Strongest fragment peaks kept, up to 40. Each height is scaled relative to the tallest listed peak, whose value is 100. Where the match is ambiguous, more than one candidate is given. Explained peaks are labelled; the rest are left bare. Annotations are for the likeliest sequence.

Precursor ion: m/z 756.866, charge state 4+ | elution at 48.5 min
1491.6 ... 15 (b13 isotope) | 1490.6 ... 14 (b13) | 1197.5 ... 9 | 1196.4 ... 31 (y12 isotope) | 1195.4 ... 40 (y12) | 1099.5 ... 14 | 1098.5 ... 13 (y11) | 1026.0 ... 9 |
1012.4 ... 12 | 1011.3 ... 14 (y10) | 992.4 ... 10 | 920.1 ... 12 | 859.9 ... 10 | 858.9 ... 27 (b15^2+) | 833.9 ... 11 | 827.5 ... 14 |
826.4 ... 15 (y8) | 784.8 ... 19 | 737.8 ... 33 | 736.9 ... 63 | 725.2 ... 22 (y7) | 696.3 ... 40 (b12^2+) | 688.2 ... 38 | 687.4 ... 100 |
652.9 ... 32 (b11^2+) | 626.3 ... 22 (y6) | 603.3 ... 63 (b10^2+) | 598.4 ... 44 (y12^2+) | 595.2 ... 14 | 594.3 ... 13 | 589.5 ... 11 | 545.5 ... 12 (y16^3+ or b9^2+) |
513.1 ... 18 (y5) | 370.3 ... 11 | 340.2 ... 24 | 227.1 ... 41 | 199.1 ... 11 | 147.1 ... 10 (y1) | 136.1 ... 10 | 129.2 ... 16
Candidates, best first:
1. [-17.0265]-QEHQRENGQDVSVPELPSGQTVIGHDGK [0.99]
Calculated mass: 3023.4333 Da; Precursor neutral mass: 3023.435 Da; Order not shown by the fragments: Q1-D10, P14-E15, G19-Q20, G24-G27

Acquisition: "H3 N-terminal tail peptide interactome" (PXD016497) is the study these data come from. Organism of origin: Xenopus laevis. Streptavidin beads carrying biotinylated H3.3 tail peptides incubated with interphase or mitotic egg extracts, washed, on-bead trypsin/LysC digestion, C18 StageTip desalting; RSLCnano nanoLC coupled to an Orbitrap Fusion Tribrid; Sequest HF search (Proteome Discoverer). For digestion, trypsin was used. These are HCD spectra. Expect fragment mass errors of up to 0.5 m/z.